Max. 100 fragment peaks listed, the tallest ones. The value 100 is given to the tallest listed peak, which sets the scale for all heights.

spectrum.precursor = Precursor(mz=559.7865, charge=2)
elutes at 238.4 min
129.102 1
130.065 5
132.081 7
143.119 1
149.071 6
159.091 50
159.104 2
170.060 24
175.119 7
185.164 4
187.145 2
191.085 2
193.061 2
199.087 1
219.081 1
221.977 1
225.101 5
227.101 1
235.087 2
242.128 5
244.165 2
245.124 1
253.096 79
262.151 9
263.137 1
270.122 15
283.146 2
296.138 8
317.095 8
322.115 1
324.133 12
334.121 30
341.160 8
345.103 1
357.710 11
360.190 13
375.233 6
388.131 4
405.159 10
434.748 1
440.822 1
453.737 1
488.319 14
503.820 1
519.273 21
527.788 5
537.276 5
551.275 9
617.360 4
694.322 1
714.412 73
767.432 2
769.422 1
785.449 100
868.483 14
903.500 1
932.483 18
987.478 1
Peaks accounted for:
- 175.119: y1
- 262.151: y2
- 375.233: y3
- 488.319: y4
- 617.360: y5
- 714.412: y6
- 357.710: y6²⁺
- 785.449: y7
- 932.483: y8
- 334.121: b2
- 405.159: b3
- 245.124: y2-NH3
- 767.432: y7-H2O
- 868.483: y8-CH4SO
- 270.122: b2-CH4SO
- 341.160: b3-CH4SO
- 527.788: prec-CH4SO²⁺
- 551.275: prec-NH3²⁺
- 191.085: internal M(ox)A-CO
- 219.081: internal M(ox)A
- 227.101: internal PE
- 159.091: Imm-W
ID: WM(ox)APELISR - almost certain
Modified residues: oxidation on M2
Intensity explained: 62%
Backbone bonds with an ion: 8 of 8
Source protein: Serine/threonine-protein kinase PAK 4 (PAK4, O96013)
Residues: 481-489
Organism: Homo sapiens
Observed mass: 1117.558 Da
Residues whose order the peaks leave open: none

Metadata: Organism: Homo sapiens. Kinases were enriched with multidrug inhibitor beads from human samples and analysed on a 2 m monolithic silica-C18 column to discover kinase peptides. The runs were used to build a reference spectral library for kinase detection by parallel reaction monitoring. Conditions of this sample: extract: multidrug inhibitor bead kinase enrichment; method: 2 m monolithic silica-C18 column, Q Exactive. Fragmentation by HCD.